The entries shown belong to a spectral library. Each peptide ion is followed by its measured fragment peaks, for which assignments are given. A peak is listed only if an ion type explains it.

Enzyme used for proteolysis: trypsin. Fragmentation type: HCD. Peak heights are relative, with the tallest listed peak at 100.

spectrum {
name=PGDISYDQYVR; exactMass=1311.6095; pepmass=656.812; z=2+
|m/z (Th)|I(rel)|Annotation|
|:---|:---|:---|
|127.087|16|a2|
|136.076|29|Y immonium|
|155.082|26|b2|
|158.093|9|y1-17|
|175.120|53|y1|
|270.110|100|b3|
|355.199|29|a4|
|383.196|5|b4|
|437.251|5|y3|
|565.314|29|y4|
|680.344|15|y5|
|843.403|22|y6|
|930.436|87|y7|
|1043.517|18|y8|
|1158.547|16|y9|
|1215.571|47|y10|
}
How sure: firm, 99%

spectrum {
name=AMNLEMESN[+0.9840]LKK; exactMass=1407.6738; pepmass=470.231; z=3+
|m/z (Th)|I(rel)|Annotation|
|:---|:---|:---|
|129.103|100|y1-18|
|130.087|34|y1-17|
|147.113|58|y1|
|175.091|65|a2|
|203.086|17|b2|
|275.209|15|y2|
|317.129|10|b3|
|388.293|23|y3|
|503.322|11|y4|
|590.354|18|y5|
|719.396|18|y6|
|850.438|23|y7|
|961.475|9|y8-18|
|979.479|20|y8|
}
How sure: firm, 99%